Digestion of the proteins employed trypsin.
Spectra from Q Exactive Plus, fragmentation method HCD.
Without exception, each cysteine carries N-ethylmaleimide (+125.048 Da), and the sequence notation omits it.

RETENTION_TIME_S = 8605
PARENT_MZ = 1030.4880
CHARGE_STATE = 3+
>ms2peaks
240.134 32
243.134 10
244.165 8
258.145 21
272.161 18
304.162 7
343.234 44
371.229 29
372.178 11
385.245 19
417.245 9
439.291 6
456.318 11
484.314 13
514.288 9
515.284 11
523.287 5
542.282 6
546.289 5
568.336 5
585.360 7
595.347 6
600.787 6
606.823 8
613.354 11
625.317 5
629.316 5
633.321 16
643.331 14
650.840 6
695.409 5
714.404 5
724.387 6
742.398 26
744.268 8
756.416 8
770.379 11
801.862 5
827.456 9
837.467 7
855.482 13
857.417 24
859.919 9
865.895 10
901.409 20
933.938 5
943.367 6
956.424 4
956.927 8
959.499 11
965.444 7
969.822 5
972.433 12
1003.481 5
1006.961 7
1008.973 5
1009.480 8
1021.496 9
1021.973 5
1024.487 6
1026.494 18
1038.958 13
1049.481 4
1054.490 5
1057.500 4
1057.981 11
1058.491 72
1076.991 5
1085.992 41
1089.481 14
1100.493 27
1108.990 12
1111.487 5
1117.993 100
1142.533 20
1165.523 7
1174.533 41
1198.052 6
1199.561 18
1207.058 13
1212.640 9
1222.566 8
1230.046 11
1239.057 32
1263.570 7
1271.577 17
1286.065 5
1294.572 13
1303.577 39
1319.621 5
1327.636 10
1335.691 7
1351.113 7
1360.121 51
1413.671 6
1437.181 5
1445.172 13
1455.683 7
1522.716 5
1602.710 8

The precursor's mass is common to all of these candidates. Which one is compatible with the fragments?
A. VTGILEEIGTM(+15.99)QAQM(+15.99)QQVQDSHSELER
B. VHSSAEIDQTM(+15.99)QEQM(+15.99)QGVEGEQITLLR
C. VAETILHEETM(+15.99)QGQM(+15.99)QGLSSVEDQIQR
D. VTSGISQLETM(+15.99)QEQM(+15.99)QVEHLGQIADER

A, which is VTGILEEIGTM(+15.99)QAQM(+15.99)QQVQDSHSELER. Matching b and y ions: 30 for A, 1 for B, 4 for C and 2 for D.

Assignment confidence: 99%
Fragment ions:
1117.99  y19++
1360.12  y23++
343.23  a4
1085.99  y19-CH4SO++
1174.53  y20++
1303.58  y22++
1239.06  y21++
240.13  b3-H2O
371.23  b4
1100.49  y9
742.40  b7
857.42  y7
258.15  b3
1142.53  y20-CH4SO++
901.41  y15++
385.25  internal TGIL
1199.56  y10
272.16  internal TGI
1271.58  y22-CH4SO++
633.32  y5
1089.48  y18++
1207.06  y21-CH4SO++
855.48  b8
1294.57  y22-H2O++
484.31  b5
1038.96  y17++
1445.17  y25++
972.43  y8
1108.99  y19-H2O++
372.18  internal LEE
1230.05  y21-H2O++
770.38  y6
456.32  a5
613.35  b6
243.13  internal LE
865.90  y14++
1327.64  y11
417.25  y3
1602.71  y13
956.93  y16-NH3++
304.16  y2
965.44  y16++
1351.11  y23-H2O++
1006.96  y17-CH4SO++
1455.68  y12
1165.52  y20-H2O++
585.36  a6
837.47  b8-H2O
724.39  b7-H2O
595.35  b6-H2O
1024.49  p-H2O+++
546.29  y4
801.86  y13++
714.40  a7